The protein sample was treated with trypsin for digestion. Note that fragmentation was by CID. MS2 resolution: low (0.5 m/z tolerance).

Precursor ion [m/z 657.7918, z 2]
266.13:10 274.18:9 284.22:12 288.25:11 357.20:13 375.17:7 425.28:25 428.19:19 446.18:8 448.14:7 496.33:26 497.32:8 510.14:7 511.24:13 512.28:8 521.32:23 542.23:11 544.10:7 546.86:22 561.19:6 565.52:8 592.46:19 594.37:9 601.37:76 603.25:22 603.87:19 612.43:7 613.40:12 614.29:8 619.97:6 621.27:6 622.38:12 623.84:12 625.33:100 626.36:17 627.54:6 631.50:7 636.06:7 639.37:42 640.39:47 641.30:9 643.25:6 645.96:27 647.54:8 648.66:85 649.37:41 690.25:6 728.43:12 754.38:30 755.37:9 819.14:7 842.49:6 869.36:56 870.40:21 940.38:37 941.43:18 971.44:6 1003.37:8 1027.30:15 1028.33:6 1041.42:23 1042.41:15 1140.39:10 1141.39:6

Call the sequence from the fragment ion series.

Precursor m/z = 657.7918, charge = 2+, neutral mass = 1313.569 Da.

y ions read from the C-terminal end; the starting point is water plus a proton (19.018):
y2 288.25: +269.23 = maybe L/I + R; order not shown
y3 425.28: +137.03 = H
y4 496.33: +71.05 = A
y5 625.33: +129.00 = E
y6 754.38: +129.05 = E
y7 869.36: +114.98 = D
y8 940.38: +71.02 = A
y9 1041.42: +101.04 = T
Delta (MH+ - last y): 273.16 = maybe C(+57.02) + L/I, or S + W; order not shown

From a start of one proton (1.007), the b ions read from the N-terminal end:
b2 274.18: +273.17 = maybe C(+57.02) + L/I, or S + W; order not shown
b3 375.17: +100.99 = T
b4 446.18: +71.01 = A
b5 561.19: +115.01 = D
b6 690.25: +129.06 = E
b7 819.14: +128.89 = E
b9 1027.30: +208.16 = maybe A + H; order not shown
b10 1140.39: +113.09 = L/I
What is left from the last b ion to MH+ less water: 156.18 = R

Combined: {273.17}TADEEAHLR. These steps give only the mass of each gap. Any L could be I.

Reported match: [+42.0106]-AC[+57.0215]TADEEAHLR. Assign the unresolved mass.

273.17 = [+42.0106]-AC[+57.0215] (calculated 273.078)
Total: 1313.567 Da calculated, 1313.569 Da from the precursor.

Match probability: 0.99
Peak annotations: y2 (288.25); y3 (425.28); y4 (496.33); y5 (625.33); y6 (754.38); y7 (869.36); y8 (940.38); y9 (1041.42); y9²⁺ (521.32); y10²⁺ (601.37); b2 (274.18); b3 (375.17); b4 (446.18); b5 (561.19); b6 (690.25); b7 (819.14); b9 (1027.30); b10 (1140.39); b3-H2O (357.20); b4-H2O (428.19); b5-NH3 (544.10); p-H2O²⁺ (648.66); y4 13C (497.32); y5 13C (626.36); y6 13C (755.37); y7 13C (870.40); y8 13C (941.43); b9 13C (1028.33); y9 13C (1042.41); b10 13C (1141.39)